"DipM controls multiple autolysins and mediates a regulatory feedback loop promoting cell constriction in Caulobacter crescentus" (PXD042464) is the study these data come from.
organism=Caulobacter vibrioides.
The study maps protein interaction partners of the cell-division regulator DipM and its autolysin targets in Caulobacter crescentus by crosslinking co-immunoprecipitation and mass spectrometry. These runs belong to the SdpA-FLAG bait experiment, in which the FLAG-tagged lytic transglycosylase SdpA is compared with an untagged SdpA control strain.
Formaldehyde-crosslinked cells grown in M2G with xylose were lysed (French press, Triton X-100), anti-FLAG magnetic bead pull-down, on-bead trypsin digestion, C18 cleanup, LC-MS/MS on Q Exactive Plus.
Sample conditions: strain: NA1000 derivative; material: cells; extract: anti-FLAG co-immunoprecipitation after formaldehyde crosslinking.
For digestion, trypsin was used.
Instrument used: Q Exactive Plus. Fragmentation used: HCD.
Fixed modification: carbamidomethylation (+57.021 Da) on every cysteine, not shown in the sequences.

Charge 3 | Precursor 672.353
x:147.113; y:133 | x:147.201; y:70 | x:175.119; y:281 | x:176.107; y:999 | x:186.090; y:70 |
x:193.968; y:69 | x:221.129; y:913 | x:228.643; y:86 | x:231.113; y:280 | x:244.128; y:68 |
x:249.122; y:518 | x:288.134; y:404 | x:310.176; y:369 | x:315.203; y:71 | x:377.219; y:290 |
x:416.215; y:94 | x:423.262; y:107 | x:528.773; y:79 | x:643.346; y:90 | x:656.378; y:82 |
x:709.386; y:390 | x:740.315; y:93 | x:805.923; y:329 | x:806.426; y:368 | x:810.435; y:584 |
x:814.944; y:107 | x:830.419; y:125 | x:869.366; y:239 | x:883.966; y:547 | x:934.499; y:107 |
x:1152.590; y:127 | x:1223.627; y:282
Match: FTGVSATKADNITTGQIYK
Confidence in the match: 99%
Mods: none; Elemental formula: C89H143N23O30; Calculated mass: 2014.0371 Da; Intensity explained: 67%; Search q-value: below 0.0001; Protein: CTP synthase (pyrG, B8GW64); Residues: 78-96; Species: Caulobacter vibrioides; Measured neutral mass: 2014.037 Da; Order not fixed by the main ion series: G3-V4, S5-K8, D10-I12, T14-Q16
Annotation:
147.11: y1
310.18: y2
423.26: y3
709.39: y6
810.44: y7
1152.59: y10
1223.63: y11
805.92: y15++
883.97: y17++
934.50: y18++
249.12: b2
231.11: b2-H2O
288.13: b3-H2O
221.13: a2
244.13: internal GVS
416.22: internal TKAD
806.43: y15++ 13C